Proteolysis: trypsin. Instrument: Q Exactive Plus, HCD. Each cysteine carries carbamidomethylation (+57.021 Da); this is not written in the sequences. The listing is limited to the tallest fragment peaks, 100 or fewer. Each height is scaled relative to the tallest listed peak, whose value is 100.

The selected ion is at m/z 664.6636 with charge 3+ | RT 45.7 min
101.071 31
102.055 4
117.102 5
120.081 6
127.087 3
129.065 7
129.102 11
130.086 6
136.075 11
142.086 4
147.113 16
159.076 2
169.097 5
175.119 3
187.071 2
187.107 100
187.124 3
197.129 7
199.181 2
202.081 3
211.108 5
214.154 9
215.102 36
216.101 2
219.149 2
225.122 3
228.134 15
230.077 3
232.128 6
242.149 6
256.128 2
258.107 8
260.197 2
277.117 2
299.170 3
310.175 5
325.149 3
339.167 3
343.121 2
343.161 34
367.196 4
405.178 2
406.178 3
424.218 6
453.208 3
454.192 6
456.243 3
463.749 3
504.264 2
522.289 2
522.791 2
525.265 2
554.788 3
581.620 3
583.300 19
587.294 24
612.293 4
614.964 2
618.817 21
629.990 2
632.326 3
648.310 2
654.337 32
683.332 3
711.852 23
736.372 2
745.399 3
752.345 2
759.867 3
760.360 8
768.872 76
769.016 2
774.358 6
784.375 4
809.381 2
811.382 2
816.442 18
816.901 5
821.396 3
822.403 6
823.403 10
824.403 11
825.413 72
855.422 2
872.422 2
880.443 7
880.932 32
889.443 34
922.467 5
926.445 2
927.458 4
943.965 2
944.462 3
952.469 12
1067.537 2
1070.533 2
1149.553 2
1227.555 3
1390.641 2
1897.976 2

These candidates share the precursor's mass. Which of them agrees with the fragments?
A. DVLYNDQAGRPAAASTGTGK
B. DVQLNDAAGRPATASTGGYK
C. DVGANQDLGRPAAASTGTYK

The peptide is DVQLNDAAGRPATASTGGYK (B).

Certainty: 0.99
What each peak is: y1 +K 147.113; y2 +Y 310.175; y3 +G 367.196; y4 +G 424.218; y5 +T 525.265; y6 +S 612.293; y7 +A 683.332; y8 +T 784.375; y9 +A 855.422; y10 +P 952.469; y11^2 +R 554.788; y12^2 +G 583.300; y13^2 +A 618.817; y14^2 +A 654.337; y15^2 +D 711.852; y16^2 +N 768.872; y17^2 +L 825.413; y18^2 +Q 889.443; b2 +DV 215.102; b3 +Q 343.161; b4 +L 456.243; y1-H2O 129.102; y1-NH3 130.086; y16-H2O^2 759.867; y16-NH3^2 760.360; y17-NH3^2 816.901; y18-H2O^2 880.443; y18-NH3^2 880.932; b3-H2O 325.149; b8-H2O 809.381; a2 187.107; int(AG) 129.065; int(AS) 159.076; int(PA) 169.097; int(DA) 187.071; int(ND-CO) 202.081; int(QL-CO) 214.154; int(VQ) 228.134; int(ND) 230.077; int(QL) 242.149; int(DAA) 258.107; imm Q 101.071; imm Y 136.075